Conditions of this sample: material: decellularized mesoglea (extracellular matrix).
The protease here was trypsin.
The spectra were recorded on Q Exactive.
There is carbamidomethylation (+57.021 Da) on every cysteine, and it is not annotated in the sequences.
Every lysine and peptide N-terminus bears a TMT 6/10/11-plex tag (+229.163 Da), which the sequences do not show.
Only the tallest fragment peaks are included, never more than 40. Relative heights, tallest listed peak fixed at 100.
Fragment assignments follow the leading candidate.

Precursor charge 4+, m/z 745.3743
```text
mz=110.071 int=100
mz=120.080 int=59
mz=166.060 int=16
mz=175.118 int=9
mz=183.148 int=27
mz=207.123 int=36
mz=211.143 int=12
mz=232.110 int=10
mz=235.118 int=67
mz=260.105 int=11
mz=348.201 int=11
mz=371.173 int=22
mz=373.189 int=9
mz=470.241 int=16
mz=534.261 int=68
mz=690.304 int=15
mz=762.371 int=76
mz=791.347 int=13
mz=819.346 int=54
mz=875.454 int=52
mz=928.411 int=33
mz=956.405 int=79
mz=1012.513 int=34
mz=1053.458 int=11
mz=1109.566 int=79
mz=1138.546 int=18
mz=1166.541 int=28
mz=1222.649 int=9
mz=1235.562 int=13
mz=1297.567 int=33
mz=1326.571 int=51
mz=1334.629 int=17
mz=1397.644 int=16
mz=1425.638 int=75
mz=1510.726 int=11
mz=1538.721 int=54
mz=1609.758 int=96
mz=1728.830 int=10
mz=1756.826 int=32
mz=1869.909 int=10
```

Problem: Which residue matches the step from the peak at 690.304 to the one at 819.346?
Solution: The gap amounts to 129.042; the matching residue is glutamate (E) at residue mass 129.043.

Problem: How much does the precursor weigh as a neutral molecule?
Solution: The calculation (m/z − 1.00728) × 4 returns 2977.468 Da.

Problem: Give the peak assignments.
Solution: 175.118 -> y1 +R; 534.261 -> y6; 762.371 -> y8 +LD; 875.454 -> y9 +I; 1012.513 -> y10 +H; 1109.566 -> y11 +P; 1222.649 -> y12 +L; 690.304 -> b4; 819.346 -> b5 +E; 956.405 -> b6 +H; 1053.458 -> b7 +P; 1166.541 -> b8 +I; 1326.571 -> b9 +C; 1425.638 -> b10 +V; 1538.721 -> b11 +I; 1609.758 -> b12 +A; 1756.826 -> b13 +F; 1869.909 -> b14 +L; 791.347 -> a5; 928.411 -> a6; 1138.546 -> a8; 1397.644 -> a10; 1510.726 -> a11; 1728.830 -> a13; 183.148 -> int. PI-28; 207.123 -> int. HP-28; 211.143 -> int. PI; 232.110 -> int. CV-28; 235.118 -> int. HP; 260.105 -> int. CV; 348.201 -> int. HPI; 371.173 -> int. PIC; 373.189 -> int. ICV; 470.241 -> int. PICV; 110.071 -> imm. H; 120.080 -> imm. F

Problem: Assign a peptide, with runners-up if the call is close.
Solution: EGCNEHPICVIAFLPHILDSGASGR (confidence 0.99)

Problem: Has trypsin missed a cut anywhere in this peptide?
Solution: Missed sites: 0.

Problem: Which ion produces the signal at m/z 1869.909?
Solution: That peak, m/z 1869.909, is b14: the first 14 residues (EGCNEHPICVIAFL), charge 1+.

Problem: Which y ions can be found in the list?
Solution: y1, y6, y8, y9, y10, y11 and y12.

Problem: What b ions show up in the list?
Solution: b4, b5, b6, b7, b8, b9, b10, b11, b12, b13 and b14.